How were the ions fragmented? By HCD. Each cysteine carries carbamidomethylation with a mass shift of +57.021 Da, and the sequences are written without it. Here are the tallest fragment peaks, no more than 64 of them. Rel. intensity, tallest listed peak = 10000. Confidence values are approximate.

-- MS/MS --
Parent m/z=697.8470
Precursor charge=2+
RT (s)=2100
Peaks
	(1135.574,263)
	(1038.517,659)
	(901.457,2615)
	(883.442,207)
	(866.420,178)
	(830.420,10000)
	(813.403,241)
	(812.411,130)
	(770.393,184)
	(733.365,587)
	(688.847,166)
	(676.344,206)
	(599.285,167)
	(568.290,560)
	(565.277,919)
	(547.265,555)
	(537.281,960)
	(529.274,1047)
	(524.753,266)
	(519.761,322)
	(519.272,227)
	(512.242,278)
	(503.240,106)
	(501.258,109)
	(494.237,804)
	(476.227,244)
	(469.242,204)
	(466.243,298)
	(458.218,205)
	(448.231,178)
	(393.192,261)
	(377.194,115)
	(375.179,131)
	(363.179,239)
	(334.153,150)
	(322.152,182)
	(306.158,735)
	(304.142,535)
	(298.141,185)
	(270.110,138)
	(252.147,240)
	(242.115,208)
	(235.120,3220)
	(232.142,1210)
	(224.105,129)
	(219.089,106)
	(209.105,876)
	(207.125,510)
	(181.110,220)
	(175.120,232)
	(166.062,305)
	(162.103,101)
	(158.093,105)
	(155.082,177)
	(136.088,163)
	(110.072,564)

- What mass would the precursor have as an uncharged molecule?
  In daltons, 1393.679, from (m/z − 1.00728) × 2.

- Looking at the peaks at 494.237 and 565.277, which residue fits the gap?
  Gap: 71.040 | Match: alanine (A) | Residue mass: 71.037

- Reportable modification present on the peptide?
  None to report.

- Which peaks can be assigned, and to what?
  110.07 → Imm-H
155.08 → b2-H2O+
158.09 → y1-NH3+
175.12 → y1+
181.11 → internal HA-CO
207.13 → internal PH-CO
209.11 → internal HA
232.14 → y2+
235.12 → internal PH
242.12 → b3-H2O+
298.14 → internal PAE
304.14 → internal SPH-H2O
306.16 → internal PHA
322.15 → internal SPH
363.18 → internal HAPG
393.19 → internal SPHA
466.24 → a5+
476.23 → b5-H2O+
494.24 → b5+
512.24 → y5-NH3+
519.76 → y10++
529.27 → y5+
537.28 → a6+
547.27 → b6-H2O+
565.28 → b6+
568.29 → y11++
599.29 → internal PGFPAE
676.34 → y6+
688.85 → prec-H2O++
733.37 → y7+
812.41 → y8-H2O+
813.40 → y8-NH3+
830.42 → y8+
866.42 → b9+
883.44 → y9-H2O+
901.46 → y9+
1038.52 → y10+
1135.57 → y11+

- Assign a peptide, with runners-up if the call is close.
  ATSPHAPGFPAEGR [99%]

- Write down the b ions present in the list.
  b5, b6 and b9.

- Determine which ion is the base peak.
  m/z: 830.420 | Ion: y8+ | Description: the last 8 residues (PGFPAEGR), charge 1+